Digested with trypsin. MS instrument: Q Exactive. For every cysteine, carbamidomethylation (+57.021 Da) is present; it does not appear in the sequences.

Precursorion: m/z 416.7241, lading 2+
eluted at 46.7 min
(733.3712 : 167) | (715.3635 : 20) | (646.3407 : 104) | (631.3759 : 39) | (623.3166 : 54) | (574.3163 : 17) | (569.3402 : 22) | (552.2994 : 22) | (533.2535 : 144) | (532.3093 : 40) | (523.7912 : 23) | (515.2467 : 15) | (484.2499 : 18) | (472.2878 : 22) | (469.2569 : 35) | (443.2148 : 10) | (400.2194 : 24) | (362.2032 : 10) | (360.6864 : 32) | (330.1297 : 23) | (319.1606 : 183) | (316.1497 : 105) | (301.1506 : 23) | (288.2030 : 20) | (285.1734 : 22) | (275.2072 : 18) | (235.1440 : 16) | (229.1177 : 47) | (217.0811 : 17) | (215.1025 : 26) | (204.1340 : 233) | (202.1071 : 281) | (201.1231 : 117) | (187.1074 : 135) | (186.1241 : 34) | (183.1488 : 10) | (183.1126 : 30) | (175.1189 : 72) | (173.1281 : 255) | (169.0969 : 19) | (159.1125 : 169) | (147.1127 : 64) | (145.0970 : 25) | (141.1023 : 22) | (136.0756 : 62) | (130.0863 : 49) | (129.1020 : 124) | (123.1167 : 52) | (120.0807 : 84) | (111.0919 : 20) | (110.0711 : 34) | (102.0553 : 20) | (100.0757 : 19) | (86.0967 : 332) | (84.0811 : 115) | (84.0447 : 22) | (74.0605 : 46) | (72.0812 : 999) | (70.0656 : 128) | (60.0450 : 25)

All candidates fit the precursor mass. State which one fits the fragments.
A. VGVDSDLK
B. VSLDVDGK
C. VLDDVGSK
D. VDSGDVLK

Option B. Compare the matched b and y ions: 2 for A, 7 for B, 3 for C and 3 for D.

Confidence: secure
Fragment assignments: 147.11 (y1); 204.13 (y2); 319.16 (y3); 533.25 (y5); 646.34 (y6); 733.37 (y7); 187.11 (b2); 129.10 (y1-H2O); 130.09 (y1-NH3); 186.12 (y2-H2O); 301.15 (y3-H2O); 400.22 (y4-H2O); 515.25 (y5-H2O); 715.36 (y7-H2O); 169.10 (b2-H2O); 159.11 (a2); 173.13 (SL-CO internal); 183.11 (SL-H2O internal); 201.12 (SL internal); 215.10 (DV internal); 229.12 (LD internal); 316.15 (SLD internal); 330.13 (DVD internal); 443.21 (LDVD internal); 60.05 (imm. S); 72.08 (imm. V); 84.08 (imm. K-NH3); 86.10 (imm. L/I)